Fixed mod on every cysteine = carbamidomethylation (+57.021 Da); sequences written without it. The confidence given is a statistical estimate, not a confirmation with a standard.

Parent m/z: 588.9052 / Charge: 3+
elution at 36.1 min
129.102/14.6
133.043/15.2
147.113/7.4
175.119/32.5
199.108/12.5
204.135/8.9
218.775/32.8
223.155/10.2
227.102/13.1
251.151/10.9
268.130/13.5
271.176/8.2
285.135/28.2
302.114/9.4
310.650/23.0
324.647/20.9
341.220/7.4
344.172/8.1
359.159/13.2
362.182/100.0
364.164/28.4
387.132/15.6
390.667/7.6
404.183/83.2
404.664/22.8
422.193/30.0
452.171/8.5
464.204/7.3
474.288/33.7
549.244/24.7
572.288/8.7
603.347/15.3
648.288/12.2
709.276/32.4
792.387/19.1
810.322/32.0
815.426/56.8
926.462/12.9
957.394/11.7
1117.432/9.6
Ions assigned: 147.113 y1+; 204.135 y2+; 364.164 y3+; 549.244 y5+; 709.276 y6+; 810.322 y7+; 957.394 y8+; 1117.432 y9+; 285.135 b2+; 422.193 b3+; 648.288 b5+; 324.647 b5++; 404.664 b6++; 129.102 y1-H2O+; 404.183 b3-H2O+; 199.108 internal-PE-CO; 227.102 internal-PE; 387.132 internal-PEC; 133.043 immonium C(cam)
Likeliest peptide: HFHPECFTCGQCGK (prob. 0.99)
Mass error: -1.6 ppm | Bond coverage: 10 of 13 | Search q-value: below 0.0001 | From protein: PDZ and LIM domain protein Zasp (Zasp52, A1ZA47) | Protein positions: 2099-2112 | Order not fixed by the main ion series: H1-F2, P4-E5, G10-Q11

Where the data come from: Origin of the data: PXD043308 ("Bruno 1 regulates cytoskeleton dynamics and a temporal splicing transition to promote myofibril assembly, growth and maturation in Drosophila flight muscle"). The sample was prepared from Drosophila melanogaster. Recorded for this sample: material: flight muscle. The peptides result from digestion with trypsin. Note that the data were acquired on Q Exactive HF with HCD fragmentation.